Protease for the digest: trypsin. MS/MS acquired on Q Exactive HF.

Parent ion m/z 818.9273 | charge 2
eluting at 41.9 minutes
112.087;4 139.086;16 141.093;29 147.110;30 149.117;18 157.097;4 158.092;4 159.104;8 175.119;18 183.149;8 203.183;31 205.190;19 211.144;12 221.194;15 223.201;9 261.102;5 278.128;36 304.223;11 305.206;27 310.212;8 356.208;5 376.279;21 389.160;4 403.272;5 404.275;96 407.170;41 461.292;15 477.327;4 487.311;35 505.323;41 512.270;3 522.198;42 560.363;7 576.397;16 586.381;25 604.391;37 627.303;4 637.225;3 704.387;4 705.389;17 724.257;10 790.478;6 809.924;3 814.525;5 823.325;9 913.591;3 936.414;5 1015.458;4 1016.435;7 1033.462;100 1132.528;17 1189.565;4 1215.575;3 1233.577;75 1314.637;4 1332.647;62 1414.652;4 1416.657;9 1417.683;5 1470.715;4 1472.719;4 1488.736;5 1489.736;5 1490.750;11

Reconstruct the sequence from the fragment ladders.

Since the precursor at m/z 818.9273 has charge 2+, its neutral mass is 1635.840 Da.

The y-ion series, read from the C-terminus, with a start of 19.018 (water plus a proton):
y1 175.119: +156.101 = R
y2 278.128: +103.009 = C
y3 407.170: +129.042 = E
y4 522.198: +115.028 = D
y5 637.225: +115.027 = D
y6 724.257: +87.032 = S
y7 823.325: +99.068 = V
y8 936.414: +113.089 = L/I
y9 1033.462: +97.048 = P
y10 1132.528: +99.066 = V
y11 1233.577: +101.049 = T
The last y ion falls 403.27 short of MH+, which corresponds to V with the terminal +304.21

b ladder from the N-terminus, baseline proton = 1.007:
b2 505.323: +504.316 = a mass that would fit L/I + S, or T + V, after taking off the terminal +304.21
b3 604.391: +99.068 = V
b5 814.525: +210.134 = a mass that would fit L/I + P

The match is (itraq8)-VTVPIVSDDECR (calculated mass 1635.844 Da). The steps do not tell L from I, so the letters chosen there are not shown by the ladders.

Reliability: confident, 99%
Labelled peaks:
mz,ion
112.087,imm. R-NH3
158.092,y1-NH3+
175.119,y1+
183.149,int. PI-CO
211.144,int. PI
261.102,y2-NH3+
278.128,y2+
310.212,int. VPI
389.160,y3-H2O+
407.170,y3+
505.323,b2+
512.270,int. PIVSD
522.198,y4+
576.397,a3+
586.381,b3-H2O+
604.391,b3+
637.225,y5+
724.257,y6+
809.924,parent-H2O++
814.525,b5+
823.325,y7+
936.414,y8+
1015.458,y9-H2O+
1016.435,y9-NH3+
1033.462,y9+
1132.528,y10+
1215.575,y11-H2O+
1233.577,y11+